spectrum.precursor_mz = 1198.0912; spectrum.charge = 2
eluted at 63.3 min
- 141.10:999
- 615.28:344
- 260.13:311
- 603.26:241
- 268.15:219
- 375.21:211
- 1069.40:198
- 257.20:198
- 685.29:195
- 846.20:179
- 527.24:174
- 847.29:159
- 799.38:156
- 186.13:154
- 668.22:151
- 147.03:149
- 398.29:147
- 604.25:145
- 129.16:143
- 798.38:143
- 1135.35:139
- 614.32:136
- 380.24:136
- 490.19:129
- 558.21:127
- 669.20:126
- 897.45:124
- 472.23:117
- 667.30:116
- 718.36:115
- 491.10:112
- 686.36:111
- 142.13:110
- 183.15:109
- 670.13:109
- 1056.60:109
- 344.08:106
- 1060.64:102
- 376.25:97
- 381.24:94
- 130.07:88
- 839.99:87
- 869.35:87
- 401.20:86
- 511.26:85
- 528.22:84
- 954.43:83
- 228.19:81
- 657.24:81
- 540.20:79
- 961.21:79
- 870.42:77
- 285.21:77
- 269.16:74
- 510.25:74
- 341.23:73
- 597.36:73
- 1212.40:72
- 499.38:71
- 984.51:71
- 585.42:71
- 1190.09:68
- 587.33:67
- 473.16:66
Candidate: K(+57.02)VLESAIANAEHNDGADIDDLK (prob. 70%); (+57.02)-KVLESAIANAEHNDGADIDDLK (prob. 20%)
The doubt is over which residue is modified.
Identified fragments for the first candidate: 147.03: y1, 257.20: a2, 260.13: y2, 268.15: b2-NH3, 285.21: b2, 375.21: y3, 380.24: b3-H2O, 398.29: b3, 490.19: y4, 499.38: a4, 510.25: b4-NH3, 527.24: b4, 597.36: b5-NH3, 603.26: y5, 614.32: b5, 657.24: a6, 667.30: b6-H2O, 668.22: b6-NH3, 685.29: b6, 686.36: b6 M+1, 718.36: y6, 798.38: b7, 799.38: y15^2, 869.35: b8, 1212.40: y11

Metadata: Taxonomy: Salmonella phage SPN3US. Conditions of this sample: material: cells; medium: M9CA medium with glucose. The proteins were cleaved with trypsin. For these measurements the instrument was Orbitrap Fusion Lumos. Fragments were measured at unit resolution, so match them within 0.5 m/z.